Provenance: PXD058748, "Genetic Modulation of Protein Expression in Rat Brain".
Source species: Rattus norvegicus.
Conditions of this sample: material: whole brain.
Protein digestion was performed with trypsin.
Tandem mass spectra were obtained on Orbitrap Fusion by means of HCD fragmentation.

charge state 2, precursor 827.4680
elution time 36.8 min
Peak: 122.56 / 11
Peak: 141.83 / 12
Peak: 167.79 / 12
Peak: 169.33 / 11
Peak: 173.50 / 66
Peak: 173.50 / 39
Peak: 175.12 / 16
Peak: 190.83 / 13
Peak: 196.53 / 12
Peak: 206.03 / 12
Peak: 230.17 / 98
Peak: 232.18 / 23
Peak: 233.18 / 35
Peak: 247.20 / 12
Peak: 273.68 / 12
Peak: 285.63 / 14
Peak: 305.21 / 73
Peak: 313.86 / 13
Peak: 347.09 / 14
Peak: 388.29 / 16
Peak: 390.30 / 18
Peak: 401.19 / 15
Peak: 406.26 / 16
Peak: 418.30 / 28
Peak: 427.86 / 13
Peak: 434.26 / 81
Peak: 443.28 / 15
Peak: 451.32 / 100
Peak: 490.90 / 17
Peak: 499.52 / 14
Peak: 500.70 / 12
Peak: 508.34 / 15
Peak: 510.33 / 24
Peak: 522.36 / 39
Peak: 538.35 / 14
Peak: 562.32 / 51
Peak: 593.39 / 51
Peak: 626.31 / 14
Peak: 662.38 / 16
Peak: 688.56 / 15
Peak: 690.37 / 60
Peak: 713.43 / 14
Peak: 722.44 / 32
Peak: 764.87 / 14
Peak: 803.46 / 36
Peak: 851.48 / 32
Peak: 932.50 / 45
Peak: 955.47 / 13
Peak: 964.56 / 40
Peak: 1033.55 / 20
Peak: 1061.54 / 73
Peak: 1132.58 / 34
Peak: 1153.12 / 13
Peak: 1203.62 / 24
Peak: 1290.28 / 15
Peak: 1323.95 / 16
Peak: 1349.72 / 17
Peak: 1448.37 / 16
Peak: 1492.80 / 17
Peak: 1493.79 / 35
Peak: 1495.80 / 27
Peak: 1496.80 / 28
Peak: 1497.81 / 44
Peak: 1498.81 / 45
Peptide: (tmtpro)-EQQLEEAAK(tmtpro), probability 99%
Calculated mass: 1652.9230 Da; Intensity explained: 46%; Cleavages seen: 8 of 8; Organism: Rattus norvegicus; Precursor neutral mass: 1652.921 Da; Order taken from the database: none
Assignments: 305.21 tag ion | 406.26 a1+ | 434.26 b1+ | 451.32 y1+ | 522.36 y2+ | 562.32 b2+ | 593.39 y3+ | 662.38 a3+ | 690.37 b3+ | 722.44 y4+ | 803.46 b4+ | 851.48 y5+ | 932.50 b5+ | 964.56 y6+ | 1033.55 a6+ | 1061.54 b6+ | 1132.58 b7+ | 1203.62 b8+